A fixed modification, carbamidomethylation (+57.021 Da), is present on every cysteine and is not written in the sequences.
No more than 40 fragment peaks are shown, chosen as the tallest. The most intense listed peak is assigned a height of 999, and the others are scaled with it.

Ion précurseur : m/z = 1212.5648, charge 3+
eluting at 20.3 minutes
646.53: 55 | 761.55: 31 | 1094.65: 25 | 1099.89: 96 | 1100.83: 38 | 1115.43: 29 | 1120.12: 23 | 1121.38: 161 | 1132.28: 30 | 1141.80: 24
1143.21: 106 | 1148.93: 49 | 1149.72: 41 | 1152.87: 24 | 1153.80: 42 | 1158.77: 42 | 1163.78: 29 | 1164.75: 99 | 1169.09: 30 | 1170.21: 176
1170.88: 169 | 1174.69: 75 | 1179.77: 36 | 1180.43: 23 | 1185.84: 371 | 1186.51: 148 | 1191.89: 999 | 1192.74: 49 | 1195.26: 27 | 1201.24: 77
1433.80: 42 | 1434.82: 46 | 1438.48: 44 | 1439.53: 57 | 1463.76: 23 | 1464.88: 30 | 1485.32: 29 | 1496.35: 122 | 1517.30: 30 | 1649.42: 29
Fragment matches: y5+ = 646.53, y6+ +D = 761.55, y13+ = 1433.80, b20++ = 1185.84, b25++ = 1438.48, y20-H2O++ = 1132.28, y13+ isotope = 1434.82
Top candidate: DVMQNHLLQM[Dioxidation]LCLVAM[Oxidation]EKPASTNSDDVRDEK [0.10]; DVM[Dioxidation]QNHLLQMLCLVAM[Oxidation]EKPASTNSDDVRDEK [0.10]; DVM[Oxidation]QNHLLQM[Dioxidation]LCLVAMEKPASTNSDDVRDEK [0.10]

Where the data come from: The sample under study is from Homo sapiens. The protein sample was treated with trypsin for digestion. The instrument in this experiment was LTQ Orbitrap; ions were fragmented by CID. Fragments were measured at unit resolution, so match them within 0.5 m/z.